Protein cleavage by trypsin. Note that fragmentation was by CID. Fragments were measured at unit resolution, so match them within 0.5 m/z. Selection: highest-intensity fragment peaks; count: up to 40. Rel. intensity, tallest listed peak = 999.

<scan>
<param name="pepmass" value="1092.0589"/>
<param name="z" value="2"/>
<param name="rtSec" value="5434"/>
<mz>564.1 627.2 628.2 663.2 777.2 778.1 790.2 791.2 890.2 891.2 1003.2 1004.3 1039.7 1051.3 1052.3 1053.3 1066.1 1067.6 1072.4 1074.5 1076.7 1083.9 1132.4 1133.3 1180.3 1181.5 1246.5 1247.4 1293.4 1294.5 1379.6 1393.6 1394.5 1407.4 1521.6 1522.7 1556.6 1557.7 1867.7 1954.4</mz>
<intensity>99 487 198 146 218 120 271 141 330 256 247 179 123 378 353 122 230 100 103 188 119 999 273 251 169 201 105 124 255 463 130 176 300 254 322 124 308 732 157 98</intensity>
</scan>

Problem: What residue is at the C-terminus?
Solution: R = arginine.

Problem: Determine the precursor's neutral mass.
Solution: First m/z − 1.00728, then × 2: 2182.103 Da.

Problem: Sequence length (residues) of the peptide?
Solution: A total of 17 residues.

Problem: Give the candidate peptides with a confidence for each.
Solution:
1) [+229.1629]-SSC[+57.0215]VNILENFYPLQGGR (confidence 99%)

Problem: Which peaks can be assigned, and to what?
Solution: 627.2 = y6, 790.2 = y7, 1051.3 = y9, 1180.3 = y10, 1293.4 = y11, 564.1 = b3, 663.2 = b4, 777.2 = b5, 890.2 = b6, 1003.2 = b7, 1132.4 = b8, 1246.5 = b9, 1393.6 = b10, 1556.6 = b11, 1083.9 = precursor-NH3²⁺, 628.2 = y6 iso1, 778.1 = b5 iso1, 791.2 = y7 iso1, 1004.3 = b7 iso1

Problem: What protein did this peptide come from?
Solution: ABC-type oligopeptide transporter ABCB9 (Abcb9, Q9JJ59), residues 542 to 558.